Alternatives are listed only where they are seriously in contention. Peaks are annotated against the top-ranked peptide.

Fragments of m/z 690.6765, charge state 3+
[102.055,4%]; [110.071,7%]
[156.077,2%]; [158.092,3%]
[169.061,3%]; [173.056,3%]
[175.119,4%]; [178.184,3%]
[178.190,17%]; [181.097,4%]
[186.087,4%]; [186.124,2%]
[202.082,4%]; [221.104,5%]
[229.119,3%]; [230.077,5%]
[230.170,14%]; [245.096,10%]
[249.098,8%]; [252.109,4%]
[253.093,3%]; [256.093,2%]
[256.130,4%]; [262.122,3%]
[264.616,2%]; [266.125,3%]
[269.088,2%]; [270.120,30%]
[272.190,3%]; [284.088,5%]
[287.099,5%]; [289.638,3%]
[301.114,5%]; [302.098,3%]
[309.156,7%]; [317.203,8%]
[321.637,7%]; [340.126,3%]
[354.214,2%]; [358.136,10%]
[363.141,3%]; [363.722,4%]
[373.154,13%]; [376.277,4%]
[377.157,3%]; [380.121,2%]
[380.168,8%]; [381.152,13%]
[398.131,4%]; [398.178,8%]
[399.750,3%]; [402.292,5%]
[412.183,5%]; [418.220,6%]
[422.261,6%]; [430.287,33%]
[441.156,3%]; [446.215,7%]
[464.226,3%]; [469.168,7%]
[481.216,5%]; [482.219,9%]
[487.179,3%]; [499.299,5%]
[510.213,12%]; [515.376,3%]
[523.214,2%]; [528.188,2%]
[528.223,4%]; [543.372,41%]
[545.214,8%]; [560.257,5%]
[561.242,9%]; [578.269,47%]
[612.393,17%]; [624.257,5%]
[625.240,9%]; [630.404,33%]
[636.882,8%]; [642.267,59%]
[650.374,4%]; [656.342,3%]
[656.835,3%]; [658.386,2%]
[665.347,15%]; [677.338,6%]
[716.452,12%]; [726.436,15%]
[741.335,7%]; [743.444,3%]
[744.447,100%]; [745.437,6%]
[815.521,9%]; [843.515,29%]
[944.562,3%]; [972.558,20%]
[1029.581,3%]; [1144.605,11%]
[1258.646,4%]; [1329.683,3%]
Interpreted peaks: 270.120 is y2 | 398.178 is y3 | 545.214 is y4 | 642.267 is y5 | 321.637 is y5²⁺ | 741.335 is y6 | 317.203 is b1 | 430.287 is b2 | 543.372 is b3 | 630.404 is b4 | 744.447 is b5 | 843.515 is b6 | 972.558 is b7 | 1029.581 is b8 | 1144.605 is b9 | 1258.646 is b10 | 1329.683 is b11 | 252.109 is y2-H2O | 253.093 is y2-NH3 | 380.168 is y3-H2O | 381.152 is y3-NH3 | 481.216 is y4-CH4SO | 528.188 is y4-NH3 | 578.269 is y5-CH4SO | 625.240 is y5-NH3 | 289.638 is y5-CH4SO²⁺ | 677.338 is y6-CH4SO | 612.393 is b4-H2O | 726.436 is b5-H2O | 402.292 is a2 | 515.376 is a3 | 716.452 is a5 | 815.521 is a6 | 944.562 is a7 | 158.092 is int NA-CO | 173.056 is int GD | 186.087 is int NA | 202.082 is int SN | 229.119 is int VE | 230.077 is int DN | 245.096 is int PM(+15.99) | 266.125 is int QH | 284.088 is int EGD-H2O | 287.099 is int GDN | 301.114 is int DNA | 302.098 is int EGD | 358.136 is int GDNA | 373.154 is int PM(+15.99)Q | 510.213 is int PM(+15.99)QH | 102.055 is Imm-E | 110.071 is Imm-H | 230.170 is intact tag
Proposed peptide: (+229.16)-SLLSNVEGDNAVPM(+15.99)QHN, 0.99
Modified residues: a TMT 6/10/11-plex tag on the N-terminus and oxidation on M14
Formula: C83[13C]4H141N24[15N]O31S
Mass error: +1.3 ppm
Matched intensity: 75%
Cleavages seen: 15 of 16
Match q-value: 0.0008
Source protein: Carbonic anhydrase 1 (CA1, P00915)
Protein positions: 229-245
Protein's organism: Homo sapiens
Observed mass: 2069.008 Da
Cleavage: one end was not made by the enzyme
Order not fixed by the main ion series: H16-N17

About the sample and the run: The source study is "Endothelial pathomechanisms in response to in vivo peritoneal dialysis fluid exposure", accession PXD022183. Sampled organism(s): Homo sapiens. Micro-dissected arteriolar rings lysed in urea/thiourea/CHAPS buffer, FASP tryptic digestion, TMT 10-plex labelling, pooled, high-pH reverse-phase offline fractionation, low-pH nano-LC-MS/MS with data-dependent top-15 HCD on Orbitrap. The digesting enzyme was trypsin. Recorded with HCD fragmentation (instrument: Q Exactive).